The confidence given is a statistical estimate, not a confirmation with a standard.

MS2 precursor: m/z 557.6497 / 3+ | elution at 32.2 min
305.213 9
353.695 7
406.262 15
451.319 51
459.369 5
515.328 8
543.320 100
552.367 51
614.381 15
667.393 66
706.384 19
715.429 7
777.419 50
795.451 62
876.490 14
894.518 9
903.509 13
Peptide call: [TMTpro]-THYAVQDTK[TMTpro] [0.99]
Modifications: a TMTpro tag on the N-terminus and a TMTpro tag on K9
Chemical formula: C62[13C]14H121N15[15N]4O22
Theoretical neutral mass: 1669.9285 Da
Cleavages seen: 8 of 8
From protein: Phospholipid-transporting ATPase IH (ATP11A, P98196)
Precursor neutral mass: 1669.927 Da
Residues whose order the peaks leave open: none
Annotation: cleaved tag (305.21), b3++ (353.70), b1 (406.26), y1 (451.32), a2 (515.33), b2 (543.32), y2 (552.37), y3 (667.39), b3 (706.38), b4 (777.42), y4 (795.45), b5 (876.49), y5 (894.52)

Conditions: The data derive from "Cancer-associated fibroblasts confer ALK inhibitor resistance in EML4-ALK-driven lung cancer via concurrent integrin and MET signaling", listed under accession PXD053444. Species: Homo sapiens. Sample conditions: run type: fraction series; extract: whole proteome (no phospho-enrichment); tmt channels: vehicle (DMSO) or ALK inhibitor (AL1), monoculture or coculture with fibroblasts, 4 replicates each; fraction: 14. Digestion of the proteins employed trypsin. MS used: Q Exactive.